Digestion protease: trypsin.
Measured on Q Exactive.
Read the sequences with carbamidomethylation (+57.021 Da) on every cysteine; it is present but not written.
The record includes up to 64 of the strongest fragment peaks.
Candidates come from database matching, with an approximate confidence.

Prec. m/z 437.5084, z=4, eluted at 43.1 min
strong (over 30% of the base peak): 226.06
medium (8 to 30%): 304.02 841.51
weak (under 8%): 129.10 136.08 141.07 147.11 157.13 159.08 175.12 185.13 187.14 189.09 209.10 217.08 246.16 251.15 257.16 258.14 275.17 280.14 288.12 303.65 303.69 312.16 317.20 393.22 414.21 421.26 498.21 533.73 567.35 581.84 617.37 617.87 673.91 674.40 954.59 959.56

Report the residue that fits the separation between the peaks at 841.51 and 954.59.
A gap of 113.08 fits leucine or isoleucine (L/I), residue mass 113.08.

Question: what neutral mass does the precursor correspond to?
The calculation (m/z − 1.00728) × 4 returns 1746.004 Da.

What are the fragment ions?
129.10	y1-H2O
147.11	y1
157.13	a2
185.13	b2
257.16	y2-H2O
258.14	y2-NH3
275.17	y2
421.26	y7²⁺
581.84	y10²⁺
617.37	y11²⁺
673.91	y12²⁺
674.40	y12²⁺ M+1
841.51	y7
954.59	y8

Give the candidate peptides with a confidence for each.
* LADTIAAHLPLKLDQK: confident